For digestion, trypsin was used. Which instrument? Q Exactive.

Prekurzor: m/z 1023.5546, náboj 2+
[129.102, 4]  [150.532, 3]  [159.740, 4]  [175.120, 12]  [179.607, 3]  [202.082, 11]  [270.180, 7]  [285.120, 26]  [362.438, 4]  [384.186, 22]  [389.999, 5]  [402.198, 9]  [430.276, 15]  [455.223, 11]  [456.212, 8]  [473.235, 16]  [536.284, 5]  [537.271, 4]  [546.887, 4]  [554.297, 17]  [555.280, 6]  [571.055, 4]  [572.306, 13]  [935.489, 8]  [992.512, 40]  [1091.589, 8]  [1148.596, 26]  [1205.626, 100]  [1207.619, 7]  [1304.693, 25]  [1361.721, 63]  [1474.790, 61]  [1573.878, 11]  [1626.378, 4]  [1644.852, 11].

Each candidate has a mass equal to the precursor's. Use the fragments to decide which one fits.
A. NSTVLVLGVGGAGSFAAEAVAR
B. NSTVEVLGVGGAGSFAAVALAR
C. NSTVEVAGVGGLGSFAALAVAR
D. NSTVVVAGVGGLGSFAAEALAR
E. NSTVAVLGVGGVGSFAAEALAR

Answer E: NSTVAVLGVGGVGSFAAEALAR.

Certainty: firm
Interpreted peaks: y1 175.120; y4 430.276; y9 935.489; y10 992.512; y11 1091.589; y12 1148.596; y13 1205.626; y14 1304.693; y15 1361.721; y16 1474.790; y17 1573.878; b2 202.082; b4 402.198; b5 473.235; b6 572.306; b3-H2O 285.120; b4-H2O 384.186; b5-H2O 455.223; b5-NH3 456.212; b6-H2O 554.297; b6-NH3 555.280; internal VAV 270.180